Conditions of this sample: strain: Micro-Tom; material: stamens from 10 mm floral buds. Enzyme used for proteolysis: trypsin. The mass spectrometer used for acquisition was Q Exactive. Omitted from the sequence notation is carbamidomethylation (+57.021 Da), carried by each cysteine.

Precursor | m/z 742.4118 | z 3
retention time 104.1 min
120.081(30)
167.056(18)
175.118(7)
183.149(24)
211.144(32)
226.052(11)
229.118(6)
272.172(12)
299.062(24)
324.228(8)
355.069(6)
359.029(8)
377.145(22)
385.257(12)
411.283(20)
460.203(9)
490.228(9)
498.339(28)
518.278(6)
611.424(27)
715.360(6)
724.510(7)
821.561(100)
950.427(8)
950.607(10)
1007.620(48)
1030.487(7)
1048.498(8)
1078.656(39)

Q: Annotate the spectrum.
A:
175.118 y1 +R
272.172 y2 +P
385.257 y3 +L
498.339 y4 +L
611.424 y5 +L
724.510 y6 +L
821.561 y7 +P
411.283 y7^2
950.607 y8 +E
1007.620 y9 +G
1078.656 y10 +A
377.145 b3 +FND
490.228 b4 +L
1048.498 b10
1030.487 b10-H2O
183.149 int. PL-CO
211.144 int. PL
229.118 int. DL
324.228 int. PLL
120.081 Imm-F

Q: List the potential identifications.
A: FNDLVGSTDVVAGEPLLLLPR
Estimated confidence: very high

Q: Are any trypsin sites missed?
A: No site was missed.

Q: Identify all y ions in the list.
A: y1, y2, y3, y4, y5, y6, y7, y8, y9 and y10.

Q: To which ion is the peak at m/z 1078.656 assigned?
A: m/z 1078.656 is assigned as y10, that is, the last 10 residues (AGEPLLLLPR), charge 1+.